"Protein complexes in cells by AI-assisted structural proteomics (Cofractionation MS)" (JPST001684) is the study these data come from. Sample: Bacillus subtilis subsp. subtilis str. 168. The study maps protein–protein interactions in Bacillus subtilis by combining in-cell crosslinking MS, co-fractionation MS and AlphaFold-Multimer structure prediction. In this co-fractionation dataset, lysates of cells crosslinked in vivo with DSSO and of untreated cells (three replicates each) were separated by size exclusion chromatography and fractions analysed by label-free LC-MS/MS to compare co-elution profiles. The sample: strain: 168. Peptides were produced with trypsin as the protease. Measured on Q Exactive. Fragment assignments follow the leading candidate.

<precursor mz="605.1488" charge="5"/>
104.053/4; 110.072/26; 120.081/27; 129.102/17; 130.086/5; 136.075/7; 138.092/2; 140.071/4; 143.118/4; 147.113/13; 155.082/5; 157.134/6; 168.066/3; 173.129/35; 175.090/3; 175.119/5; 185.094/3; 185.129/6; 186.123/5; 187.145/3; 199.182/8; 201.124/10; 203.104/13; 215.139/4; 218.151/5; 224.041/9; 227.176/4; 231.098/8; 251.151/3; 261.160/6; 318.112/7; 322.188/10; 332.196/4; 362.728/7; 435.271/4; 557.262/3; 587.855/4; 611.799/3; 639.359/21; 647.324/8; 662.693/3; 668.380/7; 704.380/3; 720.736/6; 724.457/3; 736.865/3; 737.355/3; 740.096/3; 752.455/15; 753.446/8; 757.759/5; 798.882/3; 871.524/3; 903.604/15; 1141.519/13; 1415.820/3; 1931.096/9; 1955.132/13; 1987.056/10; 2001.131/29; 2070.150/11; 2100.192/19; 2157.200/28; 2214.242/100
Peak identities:
2157.200 y20+
120.081 F immonium
110.072 H immonium
639.359 b6+
129.102 y1-H2O+
903.604 y8+
752.455 b7+
1955.132 y18+
147.113 y1+
2070.150 y19+
201.124 y2-NH3+
322.188 b3+
157.134 a2+
185.129 b2+
130.086 y1-NH3+
218.151 y2+
435.271 b4+
332.196 internal-LFA
871.524 y15++
First choice: ALHLFGLLSDGGVHSHINHLFALLKLAK (prob. 0.90)
Modifications: none | Formula: C142H225N39O34 | Calculated mass: 3020.7076 Da | Precursor error: +0.0 ppm | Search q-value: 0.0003 | Species: Bacillus subtilis